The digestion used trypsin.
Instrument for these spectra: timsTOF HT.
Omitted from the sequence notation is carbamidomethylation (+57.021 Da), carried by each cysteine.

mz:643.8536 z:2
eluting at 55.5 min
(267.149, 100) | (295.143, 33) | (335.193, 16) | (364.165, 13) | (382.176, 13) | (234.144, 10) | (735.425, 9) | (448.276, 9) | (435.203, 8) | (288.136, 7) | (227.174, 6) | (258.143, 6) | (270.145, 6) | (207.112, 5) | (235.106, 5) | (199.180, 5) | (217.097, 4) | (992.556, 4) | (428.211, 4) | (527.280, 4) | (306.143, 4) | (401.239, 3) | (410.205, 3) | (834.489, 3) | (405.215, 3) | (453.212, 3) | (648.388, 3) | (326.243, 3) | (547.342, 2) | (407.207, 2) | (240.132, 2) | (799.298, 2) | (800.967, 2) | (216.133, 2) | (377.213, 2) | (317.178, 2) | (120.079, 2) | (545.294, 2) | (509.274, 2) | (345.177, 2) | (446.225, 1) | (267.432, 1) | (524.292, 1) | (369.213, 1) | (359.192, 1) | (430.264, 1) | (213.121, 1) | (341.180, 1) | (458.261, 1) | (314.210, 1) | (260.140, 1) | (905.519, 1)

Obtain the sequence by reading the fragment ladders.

Precursor m/z 643.8536 at 2+ works out to 1285.693 Da neutral mass.

y ladder from the C-terminus, baseline water + proton = 19.018:
y2 234.144: +215.126 = maybe K + S; order not shown
y3 335.193: +101.049 = T
y4 448.276: +113.083 = L/I
y5 547.342: +99.066 = V
y6 648.388: +101.046 = T
y7 735.425: +87.037 = S
y8 834.489: +99.064 = V
y9 905.519: +71.030 = A
y10 992.556: +87.037 = S
From the last y ion to the whole peptide (MH+): 294.14 = tentatively F + F

b ions in order from the N-terminus, measured from a proton (1.007):
b2 295.143: +294.136 = tentatively F + F
b3 382.176: +87.033 = S
b4 453.212: +71.036 = A

What the steps support is [294.136 Da]SAVSTVLT[215.126 Da]; they leave the rest open. Each L may be isoleucine.

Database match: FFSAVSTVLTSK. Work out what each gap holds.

FF weighs 294.137, for the gap of 294.136.
SK weighs 215.127, for the gap of 215.126.
Whole peptide: calculated 1285.692 Da, measured 1285.693.

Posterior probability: 99%
Fragment ions: y2+ (234.144) | y3+ (335.193) | y4+ (448.276) | y5+ (547.342) | y6+ (648.388) | y7+ (735.425) | y8+ (834.489) | y9+ (905.519) | y10+ (992.556) | b2+ (295.143) | b3+ (382.176) | b4+ (453.212) | y2-H2O+ (216.133) | y3-H2O+ (317.178) | y4-H2O+ (430.264) | b3-H2O+ (364.165) | b4-H2O+ (435.203) | a2+ (267.149) | internal FS-CO (207.112) | internal FS-H2O (217.097) | internal FS (235.106) | internal SAV-H2O (240.132) | internal SAV (258.143) | internal FSA-H2O (288.136) | internal FSA (306.143) | internal SAVS (345.177) | internal AVST (359.192) | internal STVL (401.239) | internal FSAV (405.215) | imm F (120.079)